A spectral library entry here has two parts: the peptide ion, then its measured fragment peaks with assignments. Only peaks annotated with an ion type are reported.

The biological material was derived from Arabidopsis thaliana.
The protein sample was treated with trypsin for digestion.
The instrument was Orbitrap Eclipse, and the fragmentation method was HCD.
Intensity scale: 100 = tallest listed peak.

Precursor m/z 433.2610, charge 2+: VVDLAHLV
(86.096,4) (imm. L/I);
(110.071,38) (imm. H);
(171.149,100) (a2);
(181.108,5) (int(AH-CO));
(199.144,22) (b2);
(209.104,11) (int(AH));
(223.155,6) (int(HL-CO));
(231.169,4) (y2);
(251.150,16) (int(HL));
(314.172,5) (b3);
(322.188,15) (int(LAH));
(368.230,27) (y3);
(399.225,3) (int(VDLA));
(437.215,48) (int(DLAH));
(439.270,9) (y4);
(552.351,6) (y5);
(649.370,10) (y6-H2O);
(667.379,20) (y6);
(766.451,6) (y7)
Chance of being right: 95%